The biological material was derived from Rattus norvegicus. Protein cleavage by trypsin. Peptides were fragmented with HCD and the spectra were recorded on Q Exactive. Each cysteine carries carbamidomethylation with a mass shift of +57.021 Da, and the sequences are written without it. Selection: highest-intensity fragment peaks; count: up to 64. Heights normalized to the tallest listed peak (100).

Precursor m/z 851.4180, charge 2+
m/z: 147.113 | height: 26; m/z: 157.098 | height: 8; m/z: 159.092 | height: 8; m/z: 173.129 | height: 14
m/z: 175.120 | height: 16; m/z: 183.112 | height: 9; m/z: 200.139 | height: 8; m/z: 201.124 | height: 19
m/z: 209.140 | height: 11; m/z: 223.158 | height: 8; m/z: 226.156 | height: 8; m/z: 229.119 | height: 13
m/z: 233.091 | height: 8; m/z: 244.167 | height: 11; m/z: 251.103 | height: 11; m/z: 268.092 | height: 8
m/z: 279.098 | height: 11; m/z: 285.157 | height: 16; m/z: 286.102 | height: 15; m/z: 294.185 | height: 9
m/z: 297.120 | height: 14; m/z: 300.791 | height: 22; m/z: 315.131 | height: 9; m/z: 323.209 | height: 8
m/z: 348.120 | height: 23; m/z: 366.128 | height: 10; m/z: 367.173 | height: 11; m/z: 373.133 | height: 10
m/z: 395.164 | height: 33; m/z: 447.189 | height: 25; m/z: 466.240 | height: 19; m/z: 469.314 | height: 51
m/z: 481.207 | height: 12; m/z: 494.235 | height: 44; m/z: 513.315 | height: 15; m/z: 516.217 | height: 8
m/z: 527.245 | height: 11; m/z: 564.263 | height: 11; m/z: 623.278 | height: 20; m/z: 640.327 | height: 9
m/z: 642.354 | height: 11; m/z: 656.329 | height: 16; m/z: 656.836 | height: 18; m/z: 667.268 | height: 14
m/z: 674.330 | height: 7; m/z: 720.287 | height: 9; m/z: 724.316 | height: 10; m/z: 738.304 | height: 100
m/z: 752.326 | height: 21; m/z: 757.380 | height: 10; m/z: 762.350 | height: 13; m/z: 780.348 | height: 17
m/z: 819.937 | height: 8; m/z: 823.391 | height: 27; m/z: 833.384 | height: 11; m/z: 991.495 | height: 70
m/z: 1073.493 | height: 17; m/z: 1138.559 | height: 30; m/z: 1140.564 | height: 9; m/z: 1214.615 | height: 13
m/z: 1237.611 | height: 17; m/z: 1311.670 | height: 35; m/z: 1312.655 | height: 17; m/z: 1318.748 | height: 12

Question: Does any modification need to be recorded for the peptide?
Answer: Yes, modified as follows: deamidation on N1.

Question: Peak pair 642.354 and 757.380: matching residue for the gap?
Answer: The match is aspartate (D): gap 115.026, residue mass 115.027.

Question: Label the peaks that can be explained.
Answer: y1 at 175.120, y5 at 513.315, y6 at 642.354, y7 at 757.380, y9 at 991.495, y10 at 1138.559, y11 at 1237.611, b2 at 279.098, b3 at 366.128, b5 at 564.263, b3-H2O at 348.120, b4-H2O at 447.189, a2 at 251.103

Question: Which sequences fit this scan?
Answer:
  N[Deamidated]YSVVFPHDEPLAGR	confident

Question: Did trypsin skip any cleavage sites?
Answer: Zero.

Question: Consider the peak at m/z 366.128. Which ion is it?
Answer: Identity of m/z 366.128: b3 - the first 3 residues (NYS), charge 1+.

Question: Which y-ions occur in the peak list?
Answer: y1, y5, y6, y7, y9, y10 and y11.

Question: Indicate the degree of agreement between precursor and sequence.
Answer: Error in ppm: +3.3 (calculated m/z 851.4152).